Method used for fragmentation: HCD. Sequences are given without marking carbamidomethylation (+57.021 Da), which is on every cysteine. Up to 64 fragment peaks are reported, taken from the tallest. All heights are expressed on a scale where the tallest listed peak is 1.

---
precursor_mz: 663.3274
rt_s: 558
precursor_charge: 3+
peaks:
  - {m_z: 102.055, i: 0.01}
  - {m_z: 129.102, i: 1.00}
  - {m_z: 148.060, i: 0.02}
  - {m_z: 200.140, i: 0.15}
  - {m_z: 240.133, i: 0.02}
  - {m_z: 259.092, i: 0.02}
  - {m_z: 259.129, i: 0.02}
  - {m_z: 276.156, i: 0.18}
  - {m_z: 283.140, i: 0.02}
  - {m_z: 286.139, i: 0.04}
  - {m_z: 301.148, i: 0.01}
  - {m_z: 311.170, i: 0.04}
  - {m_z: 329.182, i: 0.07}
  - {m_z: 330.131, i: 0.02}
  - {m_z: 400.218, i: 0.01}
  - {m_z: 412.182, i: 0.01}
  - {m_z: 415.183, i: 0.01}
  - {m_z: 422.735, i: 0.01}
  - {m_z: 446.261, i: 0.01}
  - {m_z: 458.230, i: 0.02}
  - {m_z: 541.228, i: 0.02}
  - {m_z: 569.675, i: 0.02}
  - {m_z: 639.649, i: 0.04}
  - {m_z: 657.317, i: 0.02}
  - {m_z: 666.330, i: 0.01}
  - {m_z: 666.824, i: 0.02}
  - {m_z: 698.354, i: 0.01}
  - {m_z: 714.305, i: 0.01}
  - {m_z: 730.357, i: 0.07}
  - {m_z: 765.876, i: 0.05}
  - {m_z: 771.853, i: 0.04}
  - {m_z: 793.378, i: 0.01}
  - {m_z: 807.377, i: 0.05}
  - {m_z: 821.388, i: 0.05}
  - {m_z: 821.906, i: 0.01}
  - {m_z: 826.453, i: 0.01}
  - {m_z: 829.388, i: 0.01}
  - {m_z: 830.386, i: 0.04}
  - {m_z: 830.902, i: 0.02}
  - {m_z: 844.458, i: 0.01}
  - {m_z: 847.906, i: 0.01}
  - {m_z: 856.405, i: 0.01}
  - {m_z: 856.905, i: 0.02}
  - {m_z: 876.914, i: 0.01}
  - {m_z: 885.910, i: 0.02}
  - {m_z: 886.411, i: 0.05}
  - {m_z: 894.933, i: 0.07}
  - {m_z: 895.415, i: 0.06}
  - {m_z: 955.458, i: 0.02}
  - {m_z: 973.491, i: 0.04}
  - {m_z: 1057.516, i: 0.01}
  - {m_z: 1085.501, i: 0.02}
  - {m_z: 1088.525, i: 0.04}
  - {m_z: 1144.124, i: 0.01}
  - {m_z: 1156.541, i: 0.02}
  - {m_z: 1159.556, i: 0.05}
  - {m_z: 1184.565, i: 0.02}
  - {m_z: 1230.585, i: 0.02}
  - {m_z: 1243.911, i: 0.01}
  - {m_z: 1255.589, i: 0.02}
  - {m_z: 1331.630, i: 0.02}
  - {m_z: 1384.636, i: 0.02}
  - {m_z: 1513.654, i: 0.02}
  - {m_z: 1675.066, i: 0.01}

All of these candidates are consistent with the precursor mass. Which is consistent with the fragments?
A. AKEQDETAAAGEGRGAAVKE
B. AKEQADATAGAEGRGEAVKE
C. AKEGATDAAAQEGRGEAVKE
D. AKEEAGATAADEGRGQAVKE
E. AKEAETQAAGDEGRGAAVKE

Answer: D
How many b and y ions match? 11 for A, 11 for B, 11 for C, 22 for D and 15 for E.

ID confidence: secure
Peak identities:
276.156 y2
200.140 b2
329.182 b3
894.933 y18²⁺
730.357 y15²⁺
807.377 b17²⁺
765.876 y16²⁺
886.411 y18-NH3²⁺
1159.556 y11
821.388 y17-H2O²⁺
771.853 b16²⁺
311.170 b3-H2O
1088.525 y10
639.649 y19³⁺
973.491 y9
830.386 y17²⁺
856.905 b18²⁺
885.910 y18-H2O²⁺
1331.630 y13
330.131 internal EEA
148.060 y1
657.317 b7
458.230 b4
259.092 internal EE
259.129 y2-NH3
1230.585 y12
844.458 y8
102.055 immonium E
666.330 y13²⁺
301.148 internal AGAT
847.906 b18-H2O²⁺
826.453 y8-H2O
422.735 y8²⁺
446.261 y4